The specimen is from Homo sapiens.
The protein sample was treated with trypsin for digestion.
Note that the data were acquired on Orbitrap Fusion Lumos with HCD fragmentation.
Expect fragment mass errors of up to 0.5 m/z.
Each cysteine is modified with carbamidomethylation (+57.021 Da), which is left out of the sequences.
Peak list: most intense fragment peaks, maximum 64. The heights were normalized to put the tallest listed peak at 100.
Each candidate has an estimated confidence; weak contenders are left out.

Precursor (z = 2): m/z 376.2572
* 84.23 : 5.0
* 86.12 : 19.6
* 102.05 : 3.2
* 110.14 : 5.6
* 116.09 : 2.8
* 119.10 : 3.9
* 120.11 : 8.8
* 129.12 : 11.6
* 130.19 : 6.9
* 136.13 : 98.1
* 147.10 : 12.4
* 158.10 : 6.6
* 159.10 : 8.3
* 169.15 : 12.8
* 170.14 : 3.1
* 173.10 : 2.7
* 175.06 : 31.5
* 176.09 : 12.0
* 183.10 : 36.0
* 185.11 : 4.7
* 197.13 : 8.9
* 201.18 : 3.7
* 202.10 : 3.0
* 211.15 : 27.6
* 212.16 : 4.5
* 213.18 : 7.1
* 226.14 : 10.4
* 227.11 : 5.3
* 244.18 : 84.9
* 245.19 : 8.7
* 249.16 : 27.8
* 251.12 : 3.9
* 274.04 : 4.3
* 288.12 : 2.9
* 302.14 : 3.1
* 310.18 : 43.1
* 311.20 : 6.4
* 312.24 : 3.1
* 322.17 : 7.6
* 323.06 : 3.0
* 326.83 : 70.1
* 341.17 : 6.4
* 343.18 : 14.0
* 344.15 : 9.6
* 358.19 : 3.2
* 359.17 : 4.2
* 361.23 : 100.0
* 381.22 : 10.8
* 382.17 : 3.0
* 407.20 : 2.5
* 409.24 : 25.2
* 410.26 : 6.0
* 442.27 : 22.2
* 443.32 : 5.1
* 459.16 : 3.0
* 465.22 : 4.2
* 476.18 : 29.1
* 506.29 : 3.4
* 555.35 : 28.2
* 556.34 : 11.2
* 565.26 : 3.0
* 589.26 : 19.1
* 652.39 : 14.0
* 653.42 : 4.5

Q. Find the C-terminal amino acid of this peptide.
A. Lysine, symbol K.

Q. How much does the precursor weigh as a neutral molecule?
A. 750.500 Da, from (m/z − 1.00728) × 2.

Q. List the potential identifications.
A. VPLVVPK (0.99)

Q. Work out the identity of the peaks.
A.
* 147.10 = y1
* 244.18 = y2
* 343.18 = y3
* 442.27 = y4
* 555.35 = y5
* 652.39 = y6
* 326.83 = y6²⁺
* 197.13 = b2
* 310.18 = b3
* 409.24 = b4
* 129.12 = y1-H2O
* 226.14 = y2-H2O
* 169.15 = a2
* 381.22 = a4
* 86.12 = imm(L/I)
* 410.26 = b4 M+1
* 443.32 = y4 M+1
* 556.34 = y5 M+1
* 653.42 = y6 M+1

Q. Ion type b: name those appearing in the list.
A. b2, b3 and b4.

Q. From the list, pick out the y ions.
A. y1, y2, y3, y4, y5 and y6.

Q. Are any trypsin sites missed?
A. Zero missed sites.

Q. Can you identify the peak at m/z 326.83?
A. m/z 326.83 = y6²⁺; the last 6 residues (PLVVPK), charge 2+.